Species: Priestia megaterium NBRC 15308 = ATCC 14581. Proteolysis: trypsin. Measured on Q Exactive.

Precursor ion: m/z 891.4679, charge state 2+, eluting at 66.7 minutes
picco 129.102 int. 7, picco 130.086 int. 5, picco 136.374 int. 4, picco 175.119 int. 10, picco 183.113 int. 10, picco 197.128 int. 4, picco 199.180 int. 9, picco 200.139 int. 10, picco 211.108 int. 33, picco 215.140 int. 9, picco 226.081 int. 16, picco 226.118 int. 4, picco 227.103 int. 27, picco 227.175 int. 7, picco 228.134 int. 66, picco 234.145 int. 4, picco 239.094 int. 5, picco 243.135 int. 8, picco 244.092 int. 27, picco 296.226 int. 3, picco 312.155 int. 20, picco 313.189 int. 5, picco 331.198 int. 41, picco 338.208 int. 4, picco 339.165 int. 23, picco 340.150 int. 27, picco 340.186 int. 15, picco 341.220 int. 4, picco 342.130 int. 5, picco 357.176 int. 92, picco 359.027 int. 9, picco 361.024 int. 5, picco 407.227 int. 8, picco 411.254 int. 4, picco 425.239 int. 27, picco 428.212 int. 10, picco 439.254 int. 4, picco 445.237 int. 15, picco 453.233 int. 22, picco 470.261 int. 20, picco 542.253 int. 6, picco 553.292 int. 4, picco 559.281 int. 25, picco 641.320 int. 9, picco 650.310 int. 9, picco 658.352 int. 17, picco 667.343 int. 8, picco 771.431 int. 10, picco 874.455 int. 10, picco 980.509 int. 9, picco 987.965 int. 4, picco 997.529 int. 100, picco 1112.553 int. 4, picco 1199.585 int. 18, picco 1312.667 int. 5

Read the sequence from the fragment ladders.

The precursor at m/z 891.4679 with charge 2+ has a neutral mass of 1780.921 Da.

y ladder as read from the C-terminus, with water plus a proton (19.018) as the base:
y2 234.145: +215.127 = maybe K + S; order not shown
y3 331.198: +97.053 = P
y4 445.237: +114.039 = N
y5 559.281: +114.044 = N
y6 658.352: +99.071 = V
y7 771.431: +113.079 = L/I
y9 997.529: +226.098 = maybe E + P; order not shown
y10 1112.553: +115.024 = D
y11 1199.585: +87.032 = S
y12 1312.667: +113.082 = L/I
Delta mass, final y ion to intact peptide (MH+): 469.26 = an open gap

Starting from a proton (1.007), the b series reads from the N-terminus:
b2 228.134: +227.127 = maybe A + R, or L/I + N, or Q + V; order not shown
b3 357.176: +129.042 = E
b4 470.261: +113.085 = L/I

Together the steps give {227.127}ELLSD{226.098}LVNNP{215.127}, with each open stretch written as its mass. L stands for leucine or isoleucine, which have the same mass.

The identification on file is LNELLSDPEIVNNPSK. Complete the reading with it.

227.127: LN, 227.127 by calculation
226.098: PE, 226.095 by calculation
215.127: SK, 215.127 by calculation
Peptide mass: 1780.921 Da (calculated).

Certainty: 99%
Matched peaks:
m/z 129.102: y1-H2O
m/z 130.086: y1-NH3
m/z 199.180: int(LL-CO)
m/z 200.139: a2
m/z 211.108: b2-NH3
m/z 215.140: int(EL-CO)
m/z 226.081: int(NE-H2O)
m/z 227.103: int(PE)
m/z 227.175: int(LL)
m/z 228.134: b2
m/z 234.145: y2
m/z 243.135: int(EL)
m/z 244.092: int(NE)
m/z 313.189: y3-H2O
m/z 331.198: y3
m/z 339.165: b3-H2O
m/z 340.150: b3-NH3
m/z 340.186: int(PEI)
m/z 342.130: int(DPE)
m/z 357.176: b3
m/z 428.212: y4-NH3
m/z 439.254: int(PEIV)
m/z 445.237: y4
m/z 453.233: b4-NH3
m/z 470.261: b4
m/z 542.253: y5-NH3
m/z 559.281: y5
m/z 641.320: y6-NH3
m/z 658.352: y6
m/z 667.343: int(PEIVNN)
m/z 771.431: y7
m/z 980.509: y9-NH3
m/z 997.529: y9
m/z 1112.553: y10
m/z 1199.585: y11
m/z 1312.667: y12